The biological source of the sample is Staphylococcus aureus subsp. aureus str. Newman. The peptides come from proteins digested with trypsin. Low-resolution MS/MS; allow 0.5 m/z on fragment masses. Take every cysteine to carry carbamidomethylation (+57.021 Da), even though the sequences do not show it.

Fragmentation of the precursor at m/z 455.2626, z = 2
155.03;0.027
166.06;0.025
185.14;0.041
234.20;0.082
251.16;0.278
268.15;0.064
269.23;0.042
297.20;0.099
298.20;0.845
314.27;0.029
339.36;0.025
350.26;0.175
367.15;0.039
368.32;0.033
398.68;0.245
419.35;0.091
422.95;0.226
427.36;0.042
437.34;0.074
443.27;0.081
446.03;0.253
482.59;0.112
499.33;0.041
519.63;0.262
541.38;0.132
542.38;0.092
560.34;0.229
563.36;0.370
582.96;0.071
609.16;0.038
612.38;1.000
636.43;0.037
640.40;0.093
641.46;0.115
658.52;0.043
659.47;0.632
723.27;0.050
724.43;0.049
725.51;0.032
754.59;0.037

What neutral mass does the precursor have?
Evaluating 2 × (m/z − 1.00728) gives 908.511 Da.

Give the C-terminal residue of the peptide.
Arginine, symbol R.

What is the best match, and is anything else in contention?
1. IHVFDIR(+10)	confident

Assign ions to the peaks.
[(185.14, "y1+"), (234.20, "b2-NH3+"), (251.16, "b2+"), (298.20, "y2+"), (350.26, "b3+"), (398.68, "y6++"), (560.34, "y4+"), (612.38, "b5+"), (641.46, "y5-H2O+"), (659.47, "y5+")]

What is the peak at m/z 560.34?
m/z 560.34 = y4+; the last 4 residues (FDIR), charge 1+.